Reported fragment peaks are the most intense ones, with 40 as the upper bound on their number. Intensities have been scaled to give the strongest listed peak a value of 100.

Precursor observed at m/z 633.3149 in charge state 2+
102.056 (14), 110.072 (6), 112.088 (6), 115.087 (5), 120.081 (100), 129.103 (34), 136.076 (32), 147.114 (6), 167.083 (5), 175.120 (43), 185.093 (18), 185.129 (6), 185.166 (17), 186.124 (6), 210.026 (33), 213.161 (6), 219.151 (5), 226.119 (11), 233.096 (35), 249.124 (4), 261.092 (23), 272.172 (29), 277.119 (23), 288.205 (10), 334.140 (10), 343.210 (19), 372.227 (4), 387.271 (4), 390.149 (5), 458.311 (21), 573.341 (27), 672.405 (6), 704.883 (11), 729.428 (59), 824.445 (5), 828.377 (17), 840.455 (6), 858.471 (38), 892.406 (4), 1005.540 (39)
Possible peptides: {"EMFEGVDAVLR": "99%"}
Mods: none
Calculated mass: 1264.6122 Da
Intensity explained: 66%
Cleavages seen: 9 of 10
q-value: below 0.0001
Residues the ladder does not order: E1-M2
Peaks accounted for: 120.081 (immonium F), 729.428 (y7), 175.120 (y1), 1005.540 (y9), 858.471 (y8), 233.096 (a2), 573.341 (y5), 261.092 (b2), 277.119 (internal-FE), 458.311 (y4), 185.166 (internal-VL-CO), 102.056 (a1), 334.140 (internal-FEG), 288.205 (y2), 672.405 (y6), 213.161 (internal-VL), 112.088 (immonium R-NH3), 840.455 (y8-H2O), 390.149 (b3-H2O), 387.271 (y3), 249.124 (internal-FE-CO)

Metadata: Protease for the digest: trypsin. Analysis was carried out on Q Exactive.